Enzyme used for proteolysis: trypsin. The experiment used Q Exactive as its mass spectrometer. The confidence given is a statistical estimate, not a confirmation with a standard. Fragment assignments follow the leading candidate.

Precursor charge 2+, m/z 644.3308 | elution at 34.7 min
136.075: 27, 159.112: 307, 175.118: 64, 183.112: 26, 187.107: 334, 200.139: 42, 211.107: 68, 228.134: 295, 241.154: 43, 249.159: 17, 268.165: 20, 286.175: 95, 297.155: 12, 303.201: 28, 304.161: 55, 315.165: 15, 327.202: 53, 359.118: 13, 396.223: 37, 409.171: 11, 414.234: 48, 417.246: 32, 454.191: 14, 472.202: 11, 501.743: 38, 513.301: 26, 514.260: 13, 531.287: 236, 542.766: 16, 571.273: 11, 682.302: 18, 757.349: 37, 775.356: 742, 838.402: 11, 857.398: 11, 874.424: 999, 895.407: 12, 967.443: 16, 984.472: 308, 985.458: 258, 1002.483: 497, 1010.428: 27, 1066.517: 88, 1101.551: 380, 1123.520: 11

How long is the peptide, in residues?
The peptide is 11 residues long.

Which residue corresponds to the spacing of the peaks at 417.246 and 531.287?
Between the peaks lies a gap of 114.041, matching asparagine (N), for which the residue mass is 114.043.

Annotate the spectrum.
175.12 -> y1, 304.16 -> y2, 417.25 -> y3, 531.29 -> y4, 775.36 -> y6, 874.42 -> y7, 1002.48 -> y8, 501.74 -> y8++, 1101.55 -> y9, 187.11 -> b2, 286.18 -> b3, 414.23 -> b4, 513.30 -> b5, 514.26 -> y4-NH3, 757.35 -> y6-H2O, 857.40 -> y7-NH3, 984.47 -> y8-H2O, 985.46 -> y8-NH3, 542.77 -> y9-NH3++, 268.17 -> b3-H2O, 396.22 -> b4-H2O, 159.11 -> a2, 200.14 -> int VQ-CO, 228.13 -> int VQ, 327.20 -> int VVQ, 359.12 -> int EDN, 472.20 -> int QVED

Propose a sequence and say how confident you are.
SVVQVEDNIER
Certainty: 99%

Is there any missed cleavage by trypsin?
None present.

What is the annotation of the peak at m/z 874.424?
The peak at m/z 874.424 is y7: the last 7 residues (VEDNIER), charge 1+.